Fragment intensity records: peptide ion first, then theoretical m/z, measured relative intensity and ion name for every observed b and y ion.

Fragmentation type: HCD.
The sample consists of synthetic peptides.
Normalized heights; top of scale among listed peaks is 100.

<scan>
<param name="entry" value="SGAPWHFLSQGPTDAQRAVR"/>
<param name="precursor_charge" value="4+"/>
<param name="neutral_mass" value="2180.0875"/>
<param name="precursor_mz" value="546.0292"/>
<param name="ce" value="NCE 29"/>
<mz_values>145.061 175.119 216.098 274.187 338.521 350.714 357.528 400.214 408.228 429.225 448.724 458.752 507.278 535.789 561.629 599.818 623.655 643.334 656.006 679.685 698.692 699.876 773.410 783.357 841.940 896.441 934.979 983.473</mz_values>
<intensity_values>66 10 32 1 12 20 3 2 8 6 4 7 52 100 42 22 18 70 88 17 19 36 51 5 46 11 7 4</intensity_values>
<assignment>"b2" "y1" "b3" "y2" "y9+++" "y6++" "y10+++" "y11+++" "y7++" "y12+++" "b8++" "y8++" "y9++" "y10++" "y15+++" "y11++" "y16+++" "y12++" "y17+++" "y18+++" "y19+++" "y13++" "y14++" "b7" "y15++" "b8" "y16++" "b9"</assignment>
</scan>

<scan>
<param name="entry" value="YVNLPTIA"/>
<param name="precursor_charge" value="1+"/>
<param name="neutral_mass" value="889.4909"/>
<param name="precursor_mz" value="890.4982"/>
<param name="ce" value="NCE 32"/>
<mz_values>203.139 263.139 304.187 377.182 401.239 490.266 514.324 688.366 801.451</mz_values>
<intensity_values>12 28 5 100 57 14 5 2 2</intensity_values>
<assignment>"y2" "b2" "y3" "b3" "y4" "b4" "y5" "b6" "b7"</assignment>
</scan>

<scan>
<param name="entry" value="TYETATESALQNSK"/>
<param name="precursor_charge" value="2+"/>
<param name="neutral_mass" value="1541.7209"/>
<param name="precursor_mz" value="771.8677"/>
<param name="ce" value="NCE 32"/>
<mz_values>147.113 234.145 265.118 348.188 394.161 476.246 495.209 566.246 589.330 660.367 747.400 876.442 977.490 1048.527 1149.575 1278.617</mz_values>
<intensity_values>11 14 100 41 38 41 11 5 38 27 65 41 78 46 49 38</intensity_values>
<assignment>"y1" "y2" "b2" "y3" "b3" "y4" "b4" "b5" "y5" "y6" "y7" "y8" "y9" "y10" "y11" "y12"</assignment>
</scan>

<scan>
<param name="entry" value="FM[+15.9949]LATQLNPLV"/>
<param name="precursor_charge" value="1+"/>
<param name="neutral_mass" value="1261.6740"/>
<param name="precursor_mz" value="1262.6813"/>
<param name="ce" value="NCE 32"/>
<mz_values>295.111 328.223 408.195 442.266 479.232 580.280 708.339 821.423 935.466</mz_values>
<intensity_values>91 48 100 17 54 30 43 45 21</intensity_values>
<assignment>"b2" "y3" "b3" "y4" "b4" "b5" "b6" "b7" "b8"</assignment>
</scan>

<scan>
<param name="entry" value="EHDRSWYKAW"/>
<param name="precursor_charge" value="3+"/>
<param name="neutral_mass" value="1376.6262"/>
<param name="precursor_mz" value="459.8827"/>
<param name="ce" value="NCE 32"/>
<mz_values>205.097 267.109 276.134 404.229 406.178 498.756 538.237 551.757 556.270 567.293 587.275 624.799 811.348 974.411</mz_values>
<intensity_values>100 7 12 6 2 4 1 2 10 7 9 3 5 8</intensity_values>
<assignment>"y1" "b2" "y2" "y3" "b6++" "y7++" "b4" "b8++" "y8++" "y4" "b9++" "y9++" "b6" "b7"</assignment>
</scan>

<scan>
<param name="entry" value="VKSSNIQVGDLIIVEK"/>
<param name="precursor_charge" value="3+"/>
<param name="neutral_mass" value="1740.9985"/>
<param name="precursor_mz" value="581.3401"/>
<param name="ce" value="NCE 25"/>
<mz_values>147.113 228.171 276.155 315.184 357.742 375.224 379.214 415.255 428.748 457.259 488.308 493.300 514.772 516.278 557.329 571.314 601.392 613.871 627.856 629.362 714.476 757.420 757.925 829.503 856.489 886.524 985.593 1028.537 1113.651 1141.621</mz_values>
<intensity_values>4 7 5 8 3 11 36 1 10 1 22 7 5 15 8 4 24 3 2 23 13 41 1 23 6 100 56 6 6 4</intensity_values>
<assignment>"y1" "b2" "y2" "b6++" "y6++" "y3" "b7++" "y7++" "b8++" "b9++" "y4" "y9++" "b10++" "b5" "y10++" "b11++" "y5" "y11++" "b12++" "b6" "y6" "b7" "y14++" "y7" "b8" "y8" "y9" "b10" "y10" "b11"</assignment>
</scan>